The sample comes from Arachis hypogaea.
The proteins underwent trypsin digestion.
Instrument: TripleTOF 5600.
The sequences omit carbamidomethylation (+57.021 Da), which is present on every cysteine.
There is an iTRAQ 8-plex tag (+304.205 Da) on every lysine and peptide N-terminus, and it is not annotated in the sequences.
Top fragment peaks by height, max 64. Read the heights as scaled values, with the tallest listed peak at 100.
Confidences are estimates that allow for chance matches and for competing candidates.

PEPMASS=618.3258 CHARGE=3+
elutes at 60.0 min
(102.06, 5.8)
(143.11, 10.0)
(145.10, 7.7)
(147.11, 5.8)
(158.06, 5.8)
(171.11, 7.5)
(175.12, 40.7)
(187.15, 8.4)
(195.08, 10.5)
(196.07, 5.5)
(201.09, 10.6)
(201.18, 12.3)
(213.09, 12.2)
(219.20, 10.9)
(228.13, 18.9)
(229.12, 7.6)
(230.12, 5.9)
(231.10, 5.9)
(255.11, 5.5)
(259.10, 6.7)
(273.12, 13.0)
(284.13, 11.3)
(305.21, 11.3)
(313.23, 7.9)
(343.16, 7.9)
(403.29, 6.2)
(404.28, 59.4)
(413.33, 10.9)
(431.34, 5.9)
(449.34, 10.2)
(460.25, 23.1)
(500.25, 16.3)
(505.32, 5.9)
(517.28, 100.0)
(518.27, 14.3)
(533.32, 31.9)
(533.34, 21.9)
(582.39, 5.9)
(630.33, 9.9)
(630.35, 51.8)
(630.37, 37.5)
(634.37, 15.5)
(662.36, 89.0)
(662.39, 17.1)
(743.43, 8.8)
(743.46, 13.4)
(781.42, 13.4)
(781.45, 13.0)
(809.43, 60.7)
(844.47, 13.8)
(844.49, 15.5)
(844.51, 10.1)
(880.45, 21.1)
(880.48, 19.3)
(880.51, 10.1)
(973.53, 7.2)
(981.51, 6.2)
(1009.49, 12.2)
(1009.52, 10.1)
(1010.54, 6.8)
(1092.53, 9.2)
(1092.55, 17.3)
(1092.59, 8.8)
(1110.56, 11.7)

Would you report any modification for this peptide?
No modification to report.

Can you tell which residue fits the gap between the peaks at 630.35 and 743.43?
The distance between the peaks is 113.08, which fits the residue mass of leucine or isoleucine (L/I), 113.08.

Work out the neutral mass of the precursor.
Take the m/z, subtract 1.00728, multiply what remains by 3, and you get 1851.956 Da.

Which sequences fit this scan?
VEEFAETLIGGLDR
ID confidence: 99%
Alternatives: none

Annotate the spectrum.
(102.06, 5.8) n/a
(143.11, 10.0) n/a
(145.10, 7.7) n/a
(147.11, 5.8) n/a
(158.06, 5.8) n/a
(171.11, 7.5) internal IG
(175.12, 40.7) y1
(187.15, 8.4) n/a
(195.08, 10.5) n/a
(196.07, 5.5) n/a
(201.09, 10.6) n/a
(201.18, 12.3) n/a
(213.09, 12.2) n/a
(219.20, 10.9) n/a
(228.13, 18.9) internal IGG
(229.12, 7.6) n/a
(230.12, 5.9) n/a
(231.10, 5.9) n/a
(255.11, 5.5) n/a
(259.10, 6.7) n/a
(273.12, 13.0) y2-NH3
(284.13, 11.3) n/a
(305.21, 11.3) intact tag
(313.23, 7.9) n/a
(343.16, 7.9) n/a
(403.29, 6.2) n/a
(404.28, 59.4) b1
(413.33, 10.9) n/a
(431.34, 5.9) n/a
(449.34, 10.2) n/a
(460.25, 23.1) y4
(500.25, 16.3) y5-NH3
(505.32, 5.9) a2
(517.28, 100.0) y5
(518.27, 14.3) n/a
(533.32, 31.9) b2
(533.34, 21.9) n/a
(582.39, 5.9) n/a
(630.33, 9.9) n/a
(630.35, 51.8) y6
(630.37, 37.5) n/a
(634.37, 15.5) a3
(662.36, 89.0) b3
(662.39, 17.1) n/a
(743.43, 8.8) y7
(743.46, 13.4) n/a
(781.42, 13.4) n/a
(781.45, 13.0) n/a
(809.43, 60.7) b4
(844.47, 13.8) n/a
(844.49, 15.5) y8
(844.51, 10.1) n/a
(880.45, 21.1) n/a
(880.48, 19.3) b5
(880.51, 10.1) n/a
(973.53, 7.2) y9
(981.51, 6.2) a6
(1009.49, 12.2) n/a
(1009.52, 10.1) b6
(1010.54, 6.8) n/a
(1092.53, 9.2) n/a
(1092.55, 17.3) b7-H2O
(1092.59, 8.8) n/a
(1110.56, 11.7) b7

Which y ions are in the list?
y1, y4, y5, y6, y7, y8 and y9.

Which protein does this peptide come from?
PsbP C-terminal domain-containing protein (Ahy_A08g037788, A0A445BRS7), residues 165 to 178; the same sequence is also encoded elsewhere (other genes: 1).

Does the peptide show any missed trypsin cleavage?
It has none.

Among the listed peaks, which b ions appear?
b1, b2, b3, b4, b5, b6 and b7.